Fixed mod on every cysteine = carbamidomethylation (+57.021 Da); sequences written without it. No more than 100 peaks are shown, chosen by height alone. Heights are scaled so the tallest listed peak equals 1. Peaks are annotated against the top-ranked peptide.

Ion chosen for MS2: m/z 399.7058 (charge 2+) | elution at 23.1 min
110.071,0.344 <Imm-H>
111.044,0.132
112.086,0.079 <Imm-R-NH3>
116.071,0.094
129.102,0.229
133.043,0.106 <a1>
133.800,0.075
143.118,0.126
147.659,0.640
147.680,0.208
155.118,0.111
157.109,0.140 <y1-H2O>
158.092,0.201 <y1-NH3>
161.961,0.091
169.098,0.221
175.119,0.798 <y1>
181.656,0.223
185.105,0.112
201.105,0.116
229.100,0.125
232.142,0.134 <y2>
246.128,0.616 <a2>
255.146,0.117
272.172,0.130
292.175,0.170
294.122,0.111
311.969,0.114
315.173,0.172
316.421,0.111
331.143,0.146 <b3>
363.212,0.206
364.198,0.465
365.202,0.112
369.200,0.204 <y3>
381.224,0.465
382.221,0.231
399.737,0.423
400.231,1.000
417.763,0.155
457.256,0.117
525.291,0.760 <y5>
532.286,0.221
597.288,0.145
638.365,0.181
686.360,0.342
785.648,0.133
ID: CLGVHGR
Posterior probability: 99%
Monoisotopic mass: 797.3966 Da
Error: +0.5 ppm
Bond coverage: 5 of 6
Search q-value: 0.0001
Source protein: L-threonine dehydratase biosynthetic IlvA (ilvA, P9WG95)
Organism: Mycobacterium tuberculosis
Observed mass: 797.397 Da
Residues whose order the peaks leave open: C1-L2

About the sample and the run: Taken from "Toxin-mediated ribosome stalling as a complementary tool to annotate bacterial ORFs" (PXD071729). Organism of origin: Mycobacterium tuberculosis H37Rv. Proteins were subjected to digestion with trypsin. Data acquired on Orbitrap Eclipse.